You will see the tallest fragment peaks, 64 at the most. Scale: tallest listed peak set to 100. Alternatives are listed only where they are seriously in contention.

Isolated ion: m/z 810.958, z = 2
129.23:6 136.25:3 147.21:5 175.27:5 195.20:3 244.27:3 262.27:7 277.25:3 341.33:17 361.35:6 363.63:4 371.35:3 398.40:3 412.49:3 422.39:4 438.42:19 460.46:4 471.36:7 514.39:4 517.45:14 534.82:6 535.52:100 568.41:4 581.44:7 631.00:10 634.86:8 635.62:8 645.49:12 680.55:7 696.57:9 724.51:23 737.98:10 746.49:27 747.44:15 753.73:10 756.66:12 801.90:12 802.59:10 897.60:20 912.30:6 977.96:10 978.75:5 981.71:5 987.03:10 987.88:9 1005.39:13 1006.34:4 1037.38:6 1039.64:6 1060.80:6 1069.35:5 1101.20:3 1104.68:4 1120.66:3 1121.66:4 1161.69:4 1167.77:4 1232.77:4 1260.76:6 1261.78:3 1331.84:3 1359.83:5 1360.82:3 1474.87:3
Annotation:
| m/z | ion |
|---|---|
| 147.21 | y1 |
| 262.27 | y2 |
| 361.35 | y3 |
| 460.46 | y4 |
| 517.45 | y5 |
| 897.60 | y9 |
| 753.73 | y14 2+ |
| 514.39 | b4 |
| 724.51 | b6 |
| 1104.68 | b10 |
| 1161.69 | b11 |
| 581.44 | b11 2+ |
| 1260.76 | b12 |
| 631.00 | b12 2+ |
| 1359.83 | b13 |
| 1474.87 | b14 |
| 737.98 | b14 2+ |
| 129.23 | y1-H2O |
| 696.57 | a6 |
| 1232.77 | a12 |
| 801.90 | precursor-H2O 2+ |
| 1261.78 | b12 13C |
| 1360.82 | b13 13C |
Interpretation: DRKNPLPPSVGVVDK
How sure: 99%
Elemental formula: C71H121N21O22 | Source protein: SERPINE1 mRNA-binding protein 1 (SERBP1, Q8NC51) | Residues: 77-91 | Observed mass: 1619.901 Da

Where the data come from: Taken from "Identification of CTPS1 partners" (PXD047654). The biological material was derived from Homo sapiens. Experimental condition: strain: HEK293T; material: cells; extract: GFP-Trap immunoprecipitate, on-bead tryptic digest. The sample was digested using trypsin. MS2 spectra: HCD, acquired on Orbitrap Fusion. Low-resolution MS/MS; allow 0.5 m/z on fragment masses.